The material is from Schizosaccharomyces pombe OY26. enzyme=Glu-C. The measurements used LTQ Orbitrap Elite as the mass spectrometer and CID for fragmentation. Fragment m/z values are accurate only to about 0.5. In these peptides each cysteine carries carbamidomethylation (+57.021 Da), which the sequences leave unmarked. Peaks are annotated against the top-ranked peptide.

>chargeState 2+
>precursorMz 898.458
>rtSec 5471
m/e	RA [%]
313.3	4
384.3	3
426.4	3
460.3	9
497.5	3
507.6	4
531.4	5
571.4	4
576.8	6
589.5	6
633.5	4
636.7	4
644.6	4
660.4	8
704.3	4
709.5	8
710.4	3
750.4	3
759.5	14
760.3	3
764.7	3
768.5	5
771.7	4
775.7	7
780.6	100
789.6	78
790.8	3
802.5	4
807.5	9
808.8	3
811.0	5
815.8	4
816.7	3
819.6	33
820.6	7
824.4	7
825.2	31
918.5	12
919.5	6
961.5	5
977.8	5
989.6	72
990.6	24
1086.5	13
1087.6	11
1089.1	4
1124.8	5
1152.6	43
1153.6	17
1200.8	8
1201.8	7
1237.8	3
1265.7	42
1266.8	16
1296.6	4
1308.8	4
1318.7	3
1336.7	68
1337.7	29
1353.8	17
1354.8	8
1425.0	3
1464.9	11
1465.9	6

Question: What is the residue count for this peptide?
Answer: 16 amino acid residues.

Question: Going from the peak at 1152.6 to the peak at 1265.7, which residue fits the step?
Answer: Difference 113.1, in line with leucine or isoleucine (L/I) (residue mass 113.1).

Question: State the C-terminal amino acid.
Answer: Glutamate, E.

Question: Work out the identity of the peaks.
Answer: [(460.3, "y4+"), (531.4, "y5+"), (644.6, "y6+"), (704.3, "b6+"), (780.6, "b14-H2O++"), (789.6, "b14++"), (802.5, "b7-NH3+"), (807.5, "y7+"), (819.6, "b7+"), (820.6, "b7+ iso1"), (825.2, "b15++ or y15-H2O++"), (961.5, "a9+"), (977.8, "y9+"), (989.6, "b9+"), (990.6, "b9+ iso1"), (1152.6, "b10+"), (1153.6, "b10+ iso1"), (1237.8, "a11+"), (1265.7, "b11+"), (1266.8, "b11+ iso1"), (1318.7, "b12-H2O+"), (1336.7, "b12+"), (1337.7, "b12+ iso1"), (1464.9, "y13+ or b13+")]

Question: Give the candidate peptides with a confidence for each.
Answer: [+42.0106]-STTSREDAVYLAKLAE
Certainty: 99%

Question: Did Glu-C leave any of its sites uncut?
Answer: Yes: after E6 (1 in all).